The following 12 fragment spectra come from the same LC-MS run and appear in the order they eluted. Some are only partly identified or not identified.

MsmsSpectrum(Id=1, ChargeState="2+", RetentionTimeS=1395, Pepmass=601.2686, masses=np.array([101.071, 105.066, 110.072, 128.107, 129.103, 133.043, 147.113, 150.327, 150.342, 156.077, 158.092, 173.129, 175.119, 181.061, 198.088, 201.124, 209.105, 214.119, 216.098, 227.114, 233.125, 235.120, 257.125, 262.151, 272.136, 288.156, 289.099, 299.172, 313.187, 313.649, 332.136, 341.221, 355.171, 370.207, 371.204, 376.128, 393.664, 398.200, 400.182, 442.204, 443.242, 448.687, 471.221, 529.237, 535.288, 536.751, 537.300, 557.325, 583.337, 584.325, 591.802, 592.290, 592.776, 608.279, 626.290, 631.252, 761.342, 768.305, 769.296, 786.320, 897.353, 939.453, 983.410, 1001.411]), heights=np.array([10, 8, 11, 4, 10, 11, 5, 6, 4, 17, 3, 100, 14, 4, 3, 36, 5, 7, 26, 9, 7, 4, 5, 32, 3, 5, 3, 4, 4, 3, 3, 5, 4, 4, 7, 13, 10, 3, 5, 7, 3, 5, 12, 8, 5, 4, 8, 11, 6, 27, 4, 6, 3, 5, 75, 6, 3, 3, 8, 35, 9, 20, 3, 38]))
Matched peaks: 156.08: y1 +H, 227.11: y2 +A, 355.17: y3 +Q, 442.20: y4 +S, 529.24: y5 +S, 626.29: y6 +P, 313.65: y6++, 786.32: y7 +C[Carbamidomethyl], 393.66: y7++, 1001.41: y9 +SQ, 201.12: b2 +TV, 288.16: b3 +S, 209.11: y2-H2O, 608.28: y6-H2O, 768.31: y7-H2O, 769.30: y7-NH3, 897.35: y8-NH3, 448.69: y8-H2O++, 983.41: y9-H2O, 398.20: b4-H2O, 173.13: a2, 198.09: internal SQ-H2O, 216.10: internal SQ, 289.10: internal QC[Carbamidomethyl], 376.13: internal SQC[Carbamidomethyl], 400.18: internal PSSQ, 471.22: internal PSSQA, 101.07: immonium Q, 110.07: immonium H, 133.04: immonium C(cam)
Assignment: TVSQC[Carbamidomethyl]PSSQAH (99%)

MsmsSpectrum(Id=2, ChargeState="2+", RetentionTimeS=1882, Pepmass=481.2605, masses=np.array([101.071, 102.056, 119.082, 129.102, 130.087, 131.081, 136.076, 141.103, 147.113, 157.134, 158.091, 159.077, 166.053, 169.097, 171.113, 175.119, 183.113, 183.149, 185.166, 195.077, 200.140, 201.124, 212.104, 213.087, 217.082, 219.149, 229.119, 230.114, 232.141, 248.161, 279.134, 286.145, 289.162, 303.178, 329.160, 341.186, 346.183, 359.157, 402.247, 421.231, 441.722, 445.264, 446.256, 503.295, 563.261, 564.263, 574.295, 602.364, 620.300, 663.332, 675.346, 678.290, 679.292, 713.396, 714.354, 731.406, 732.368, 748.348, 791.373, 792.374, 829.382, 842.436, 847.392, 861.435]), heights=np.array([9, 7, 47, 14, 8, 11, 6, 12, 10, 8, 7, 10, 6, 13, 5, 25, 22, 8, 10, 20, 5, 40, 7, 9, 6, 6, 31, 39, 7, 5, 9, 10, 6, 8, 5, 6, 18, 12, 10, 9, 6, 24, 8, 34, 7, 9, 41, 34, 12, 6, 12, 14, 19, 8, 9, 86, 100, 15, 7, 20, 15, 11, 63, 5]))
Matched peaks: 175.12: y1 +R, 303.18: y2 +Q, 402.25: y3 +V, 503.30: y4 +T, 602.36: y5 +V, 731.41: y6 +E, 230.11: b2 +TQ, 359.16: b3 +E, 158.09: y1-NH3, 713.40: y6-H2O, 842.44: y7-NH3, 421.23: y7-H2O++, 212.10: b2-H2O, 213.09: b2-NH3, 101.07: immonium Q, 102.06: immonium E
Assignment: TQEVTVQR selected as M+1 (99%)

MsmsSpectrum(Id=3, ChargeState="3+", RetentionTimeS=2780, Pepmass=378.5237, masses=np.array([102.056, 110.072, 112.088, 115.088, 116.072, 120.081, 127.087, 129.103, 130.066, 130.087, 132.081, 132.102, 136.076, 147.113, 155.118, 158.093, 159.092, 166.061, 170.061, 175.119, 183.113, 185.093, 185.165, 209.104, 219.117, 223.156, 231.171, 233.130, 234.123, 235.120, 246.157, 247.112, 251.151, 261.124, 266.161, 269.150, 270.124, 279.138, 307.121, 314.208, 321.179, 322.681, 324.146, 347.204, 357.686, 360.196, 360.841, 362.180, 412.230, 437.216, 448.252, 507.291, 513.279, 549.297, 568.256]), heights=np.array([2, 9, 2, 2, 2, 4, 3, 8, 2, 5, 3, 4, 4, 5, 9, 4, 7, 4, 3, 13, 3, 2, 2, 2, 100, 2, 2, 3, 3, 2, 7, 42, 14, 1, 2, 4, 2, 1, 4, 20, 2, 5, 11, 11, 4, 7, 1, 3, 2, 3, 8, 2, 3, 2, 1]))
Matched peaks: 175.12: y1 +R, 246.16: y2 +A, 347.20: y3 +T, 448.25: y4 +T, 549.30: y5 +T, 324.15: b2 +WH, 158.09: y1-NH3, 110.07: immonium H, 112.09: immonium R-NH3, 136.08: immonium Y, 159.09: immonium W
Assignment: WHPYTTTAR selected as M+1 (99%)

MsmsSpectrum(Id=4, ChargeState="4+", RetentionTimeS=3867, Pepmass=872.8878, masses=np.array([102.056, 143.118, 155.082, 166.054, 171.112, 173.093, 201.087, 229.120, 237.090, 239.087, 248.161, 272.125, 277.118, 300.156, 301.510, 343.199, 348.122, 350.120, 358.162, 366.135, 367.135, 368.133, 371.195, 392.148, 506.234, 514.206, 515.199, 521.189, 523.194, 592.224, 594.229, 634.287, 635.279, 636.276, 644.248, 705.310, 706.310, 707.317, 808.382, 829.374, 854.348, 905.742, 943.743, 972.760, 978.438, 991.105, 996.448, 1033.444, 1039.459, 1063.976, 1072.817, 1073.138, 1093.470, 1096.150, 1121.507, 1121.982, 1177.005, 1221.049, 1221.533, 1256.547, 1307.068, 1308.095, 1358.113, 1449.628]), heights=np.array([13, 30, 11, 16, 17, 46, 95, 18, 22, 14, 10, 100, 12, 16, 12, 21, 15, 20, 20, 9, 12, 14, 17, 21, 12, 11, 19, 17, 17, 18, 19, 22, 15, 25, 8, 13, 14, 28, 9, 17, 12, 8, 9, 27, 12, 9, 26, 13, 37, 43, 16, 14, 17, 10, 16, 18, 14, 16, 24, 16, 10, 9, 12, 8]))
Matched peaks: 248.16: y2 +TK, 978.44: y8, 1093.47: y9 +D, 1449.63: y12 +ENI, 829.37: y14++ +AH, 634.29: y16+++ +KN[Deamidated], 1063.98: y18++ +PE, 1121.51: y19++ +D, 1221.05: y21++ +AQ, 1256.55: y22++ +A, 1307.07: y23++ +T, 943.74: y25+++ +DT, 972.76: y26+++ +S, 996.45: y27+++ +A, 1039.46: y28+++ +E, 1096.15: y30+++ +AV, 201.09: b2 +AE, 272.13: b3 +A, 371.20: b4 +V, 1177.01: y20-NH3++, 173.09: a2, 343.20: a4, 143.12: internal AV-CO, 171.11: internal AV, 229.12: internal VE, 300.16: internal EAV, 102.06: immonium E
Assignment: AEAVEASDTTAAQDPEKN[Deamidated]AHENIDTQDEQETK selected as M+2 (85%)

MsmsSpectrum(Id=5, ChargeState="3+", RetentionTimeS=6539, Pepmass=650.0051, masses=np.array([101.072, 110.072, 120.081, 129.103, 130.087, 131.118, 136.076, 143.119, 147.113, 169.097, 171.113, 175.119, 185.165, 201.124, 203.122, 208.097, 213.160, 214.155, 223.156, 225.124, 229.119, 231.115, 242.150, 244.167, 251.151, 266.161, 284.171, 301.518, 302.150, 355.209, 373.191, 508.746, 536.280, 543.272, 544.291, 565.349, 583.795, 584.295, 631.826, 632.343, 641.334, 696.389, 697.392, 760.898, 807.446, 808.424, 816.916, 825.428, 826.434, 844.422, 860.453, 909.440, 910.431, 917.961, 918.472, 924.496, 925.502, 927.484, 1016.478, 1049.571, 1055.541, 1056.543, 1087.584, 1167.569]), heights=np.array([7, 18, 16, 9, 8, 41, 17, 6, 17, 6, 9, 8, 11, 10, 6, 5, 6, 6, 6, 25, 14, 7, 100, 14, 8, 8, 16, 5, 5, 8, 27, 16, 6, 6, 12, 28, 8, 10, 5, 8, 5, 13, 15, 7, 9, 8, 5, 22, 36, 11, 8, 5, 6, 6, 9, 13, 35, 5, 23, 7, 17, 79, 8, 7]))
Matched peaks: 147.11: y1 +K, 807.45: y7, 632.34: y11++, 696.39: y12++ +Q, 760.90: y13++ +E, 860.45: y15++ +AQ, 917.96: y16++ +D, 229.12: b2 +ID, 129.10: y1-H2O, 130.09: y1-NH3, 909.44: y16-NH3++, 201.12: a2, 101.07: immonium Q, 136.08: immonium Y
Assignment: IDAQEQEAAK[Carbamidomethyl]GIVEYVK (30%)

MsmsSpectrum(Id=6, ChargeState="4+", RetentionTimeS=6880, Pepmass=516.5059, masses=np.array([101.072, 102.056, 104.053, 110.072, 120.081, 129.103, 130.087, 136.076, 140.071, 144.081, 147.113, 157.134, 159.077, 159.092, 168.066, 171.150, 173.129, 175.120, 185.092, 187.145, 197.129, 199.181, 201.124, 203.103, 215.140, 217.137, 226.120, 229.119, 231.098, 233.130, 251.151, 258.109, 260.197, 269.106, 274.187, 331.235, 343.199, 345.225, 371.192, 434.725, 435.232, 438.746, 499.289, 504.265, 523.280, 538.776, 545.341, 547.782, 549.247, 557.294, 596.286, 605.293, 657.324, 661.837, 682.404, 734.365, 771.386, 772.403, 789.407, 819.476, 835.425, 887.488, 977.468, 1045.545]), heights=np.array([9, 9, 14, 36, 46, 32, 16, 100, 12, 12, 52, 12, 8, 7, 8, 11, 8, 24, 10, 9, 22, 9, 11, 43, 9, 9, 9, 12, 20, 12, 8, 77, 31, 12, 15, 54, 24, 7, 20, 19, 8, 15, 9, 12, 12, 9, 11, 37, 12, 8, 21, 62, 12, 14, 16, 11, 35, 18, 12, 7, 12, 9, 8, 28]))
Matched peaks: 175.12: y1 +R, 549.25: y4 +ENM, 734.37: y5 +K[Carbamidomethyl], 1045.55: y8 +PTL, 523.28: y8++, 657.32: y10++ +HM, 835.43: y14++, 557.29: y14+++, 231.10: b2 +TE, 203.10: a2, 102.06: immonium E, 104.05: immonium M, 110.07: immonium H, 136.08: immonium Y
Assignment: TEYGSVLHMPTLK[Carbamidomethyl]ENMR (40%)

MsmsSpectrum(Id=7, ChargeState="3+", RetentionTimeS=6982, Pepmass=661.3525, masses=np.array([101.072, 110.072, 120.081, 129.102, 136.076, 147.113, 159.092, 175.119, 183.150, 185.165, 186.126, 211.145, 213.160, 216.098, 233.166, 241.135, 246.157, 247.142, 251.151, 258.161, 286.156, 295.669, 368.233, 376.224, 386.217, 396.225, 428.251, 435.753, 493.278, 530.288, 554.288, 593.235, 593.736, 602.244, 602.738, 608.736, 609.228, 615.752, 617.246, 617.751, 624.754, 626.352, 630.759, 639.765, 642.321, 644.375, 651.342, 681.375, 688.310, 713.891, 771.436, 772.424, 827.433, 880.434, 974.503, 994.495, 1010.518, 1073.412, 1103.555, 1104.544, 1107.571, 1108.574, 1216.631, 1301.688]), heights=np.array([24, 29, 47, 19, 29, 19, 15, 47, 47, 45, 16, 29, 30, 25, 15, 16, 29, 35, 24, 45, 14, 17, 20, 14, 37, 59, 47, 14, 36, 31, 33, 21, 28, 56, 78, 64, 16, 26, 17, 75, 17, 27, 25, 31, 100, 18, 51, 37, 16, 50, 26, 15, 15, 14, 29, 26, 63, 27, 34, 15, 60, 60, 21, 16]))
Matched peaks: 147.11: y1 +K, 428.25: y4 +PPS, 626.35: y6 +PT, 1010.52: y10, 1107.57: y11 +P, 554.29: y11++, 1301.69: y13 +PP, 651.34: y13++, 286.16: b2 +WV, 681.38: b7, 129.10: y1-H2O, 258.16: a2, 396.23: internal PIGGA, 493.28: internal PIGGAP, 159.09: immonium W, 1108.57: y11 M+1
Assignment: WVPIGGAPPPPGTEPTPPSK (90%)

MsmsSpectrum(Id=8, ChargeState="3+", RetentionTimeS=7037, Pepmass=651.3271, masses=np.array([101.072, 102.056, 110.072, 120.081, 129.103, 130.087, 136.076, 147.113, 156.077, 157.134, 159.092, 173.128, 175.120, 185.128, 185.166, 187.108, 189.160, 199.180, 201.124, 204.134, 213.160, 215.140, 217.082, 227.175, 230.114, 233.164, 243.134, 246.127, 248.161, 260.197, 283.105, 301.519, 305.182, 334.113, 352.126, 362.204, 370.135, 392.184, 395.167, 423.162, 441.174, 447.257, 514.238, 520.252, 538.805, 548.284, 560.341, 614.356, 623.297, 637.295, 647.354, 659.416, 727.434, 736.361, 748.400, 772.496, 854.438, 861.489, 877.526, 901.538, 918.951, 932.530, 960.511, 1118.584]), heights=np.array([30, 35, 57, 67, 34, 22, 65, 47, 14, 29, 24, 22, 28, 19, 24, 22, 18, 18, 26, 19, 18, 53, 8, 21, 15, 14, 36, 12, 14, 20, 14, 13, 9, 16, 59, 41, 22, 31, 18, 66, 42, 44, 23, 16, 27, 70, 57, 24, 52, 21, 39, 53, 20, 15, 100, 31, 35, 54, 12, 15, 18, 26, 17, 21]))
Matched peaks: 147.11: y1 +K, 248.16: y2 +T, 447.26: y4 +AQ, 560.34: y5 +I, 659.42: y6 +V, 772.50: y7 +I, 901.54: y8 +E, 918.95: y16++, 201.12: b2 +IS, 129.10: y1-H2O, 130.09: y1-NH3, 173.13: a2, 101.07: immonium Q, 102.06: immonium E
Assignment: ISEMTQEETEIVIAQTK selected as M+2 (60%); or ISEMTQ[Deamidated]EETEIVIAQTK selected as M+1 (25%)
Either deamidation, or the instrument picked a heavier isotope.

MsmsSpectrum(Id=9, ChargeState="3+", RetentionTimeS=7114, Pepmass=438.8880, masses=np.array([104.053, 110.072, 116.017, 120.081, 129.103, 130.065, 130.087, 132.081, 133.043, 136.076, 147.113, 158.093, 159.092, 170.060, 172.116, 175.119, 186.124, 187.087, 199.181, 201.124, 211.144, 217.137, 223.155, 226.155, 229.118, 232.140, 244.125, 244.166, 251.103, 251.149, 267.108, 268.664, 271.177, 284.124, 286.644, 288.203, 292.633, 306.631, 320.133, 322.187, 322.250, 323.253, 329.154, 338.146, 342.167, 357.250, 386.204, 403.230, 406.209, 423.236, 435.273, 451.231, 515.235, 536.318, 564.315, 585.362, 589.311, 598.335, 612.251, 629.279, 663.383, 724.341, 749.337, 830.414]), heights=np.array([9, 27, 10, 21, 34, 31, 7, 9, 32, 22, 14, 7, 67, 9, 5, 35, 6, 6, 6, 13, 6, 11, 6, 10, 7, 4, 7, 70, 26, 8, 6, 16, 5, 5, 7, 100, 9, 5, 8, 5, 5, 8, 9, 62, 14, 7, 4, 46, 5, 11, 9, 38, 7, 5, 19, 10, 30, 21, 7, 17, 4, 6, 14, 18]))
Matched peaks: 175.12: y1 +R, 288.20: y2 +L, 403.23: y3 +D, 589.31: y4 +W, 749.34: y5 +C[Carbamidomethyl], 338.15: b3 +AEH, 451.23: b4 +I, 564.32: b5 +L, 724.34: b6 +C[Carbamidomethyl], 158.09: y1-NH3, 271.18: y2-NH3, 386.20: y3-NH3, 286.64: y4-NH3++, 320.13: b3-H2O, 423.24: a4, 536.32: a5, 201.12: internal DL-CO, 223.16: internal HI-CO, 229.12: internal DL, 251.15: internal HI, 267.11: internal EH, 110.07: immonium H, 133.04: immonium C(cam), 159.09: immonium W
Assignment: AEHILC[Carbamidomethyl]WDLR selected as M+2 (99%)

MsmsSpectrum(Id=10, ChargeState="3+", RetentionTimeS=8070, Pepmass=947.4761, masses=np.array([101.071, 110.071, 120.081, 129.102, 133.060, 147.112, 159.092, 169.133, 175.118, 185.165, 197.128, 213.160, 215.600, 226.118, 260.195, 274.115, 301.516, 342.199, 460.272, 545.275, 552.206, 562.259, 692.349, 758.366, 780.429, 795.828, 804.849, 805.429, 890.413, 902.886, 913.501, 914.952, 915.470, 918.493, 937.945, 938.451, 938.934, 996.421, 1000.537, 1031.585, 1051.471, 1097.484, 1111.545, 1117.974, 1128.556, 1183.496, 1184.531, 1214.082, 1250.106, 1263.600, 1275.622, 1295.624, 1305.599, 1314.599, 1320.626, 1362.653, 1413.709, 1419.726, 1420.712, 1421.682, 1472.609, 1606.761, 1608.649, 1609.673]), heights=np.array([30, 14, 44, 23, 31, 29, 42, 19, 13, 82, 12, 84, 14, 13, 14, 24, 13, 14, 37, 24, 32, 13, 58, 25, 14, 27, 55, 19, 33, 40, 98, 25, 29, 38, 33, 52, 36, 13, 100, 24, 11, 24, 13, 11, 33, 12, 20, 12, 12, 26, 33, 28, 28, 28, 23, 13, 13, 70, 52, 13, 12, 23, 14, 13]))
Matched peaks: 147.11: y1 +K, 260.20: y2 +L, 460.27: y4 +AE, 913.50: y8, 1000.54: y9 +S, 1419.73: y13, 1214.08: y24++, 213.16: b2 +VL, 342.20: b3 +E, 1420.71: b15, 129.10: y1-H2O, 1111.55: y10-NH3, 1305.60: y26-NH3++, 185.17: a2, 101.07: immonium Q, 110.07: immonium H, 120.08: immonium F
Assignment: VLEAGGSVHGN[Deamidated]LEGVGSFQSPQEVAELK selected as M+1 (70%); or VLEAGGSVHGNLEGVGSFQ[Deamidated]SPQEVAELK selected as M+1 (20%)

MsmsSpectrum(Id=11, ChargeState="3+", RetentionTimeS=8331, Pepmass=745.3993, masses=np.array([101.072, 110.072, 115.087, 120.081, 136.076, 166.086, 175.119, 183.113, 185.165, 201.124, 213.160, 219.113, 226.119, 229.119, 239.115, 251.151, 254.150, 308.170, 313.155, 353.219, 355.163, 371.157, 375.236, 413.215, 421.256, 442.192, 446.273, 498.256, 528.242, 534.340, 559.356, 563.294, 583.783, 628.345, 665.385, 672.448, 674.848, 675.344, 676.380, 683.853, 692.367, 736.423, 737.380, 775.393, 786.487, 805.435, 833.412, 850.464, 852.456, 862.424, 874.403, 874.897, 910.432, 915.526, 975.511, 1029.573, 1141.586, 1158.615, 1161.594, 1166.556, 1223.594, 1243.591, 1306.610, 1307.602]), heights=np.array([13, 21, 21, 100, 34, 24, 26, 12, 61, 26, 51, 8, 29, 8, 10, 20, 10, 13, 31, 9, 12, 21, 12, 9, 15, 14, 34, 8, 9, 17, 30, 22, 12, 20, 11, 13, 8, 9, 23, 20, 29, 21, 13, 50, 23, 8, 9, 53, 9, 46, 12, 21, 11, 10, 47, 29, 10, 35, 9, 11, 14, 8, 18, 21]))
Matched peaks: 175.12: y1 +R, 375.24: y3 +TV, 446.27: y4 +A, 559.36: y5 +I, 672.45: y6 +L, 786.49: y7 +N, 915.53: y8 +E, 1029.57: y9 +N, 1158.62: y10 +E, 692.37: y12++ +PQ, 251.15: b2 +LH, 308.17: b3 +G, 421.26: b4 +I, 534.34: b5 +I, 665.39: b6 +M, 736.42: b7 +A, 850.46: b8 +N, 1141.59: y10-NH3, 683.85: y12-NH3++, 355.16: internal PQE, 101.07: immonium Q, 110.07: immonium H
Assignment: LHGIIMANPQENENLIATVR selected as M+1 (99%)

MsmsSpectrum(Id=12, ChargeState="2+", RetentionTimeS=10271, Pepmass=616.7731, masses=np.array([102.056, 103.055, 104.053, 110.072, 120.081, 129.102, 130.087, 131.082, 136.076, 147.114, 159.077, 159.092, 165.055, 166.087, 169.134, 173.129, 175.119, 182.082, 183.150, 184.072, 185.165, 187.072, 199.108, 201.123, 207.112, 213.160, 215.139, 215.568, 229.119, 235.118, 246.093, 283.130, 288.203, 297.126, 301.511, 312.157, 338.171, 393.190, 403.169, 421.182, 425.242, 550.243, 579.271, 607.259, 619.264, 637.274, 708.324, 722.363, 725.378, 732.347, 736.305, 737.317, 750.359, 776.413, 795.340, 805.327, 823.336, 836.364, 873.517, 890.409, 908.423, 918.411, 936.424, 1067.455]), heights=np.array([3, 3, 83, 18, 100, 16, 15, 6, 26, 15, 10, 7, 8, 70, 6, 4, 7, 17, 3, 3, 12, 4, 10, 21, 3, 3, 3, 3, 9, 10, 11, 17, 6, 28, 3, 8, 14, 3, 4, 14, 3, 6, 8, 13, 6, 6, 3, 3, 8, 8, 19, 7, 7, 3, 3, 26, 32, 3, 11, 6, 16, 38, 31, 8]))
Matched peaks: 166.09: y1 +F, 297.13: y2 +M, 187.07: b2 +DA, 421.18: b4 +PH, 607.26: b5 +W, 736.31: b6 +E, 823.34: b7 +S, 936.42: b8 +L, 1067.46: b9 +M, 403.17: b4-H2O, 805.33: b7-H2O, 918.41: b8-H2O, 159.08: a2, 393.19: a4, 579.27: a5, 795.34: a7, 908.42: a8, 173.13: internal SL-CO, 201.12: internal SL, 235.12: internal PH, 550.24: internal PHWE, 637.27: internal PHWES, 750.36: internal PHWESL, 102.06: immonium E, 104.05: immonium M, 110.07: immonium H, 120.08: immonium F, 159.09: immonium W
Assignment: DAPHWESLMF (99%)

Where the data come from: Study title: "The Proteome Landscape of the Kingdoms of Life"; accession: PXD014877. Experimental condition: organism: Gallus gallus; fraction: high-pH fraction 7. Digestion was done with trypsin. Which instrument and fragmentation? Q Exactive and HCD.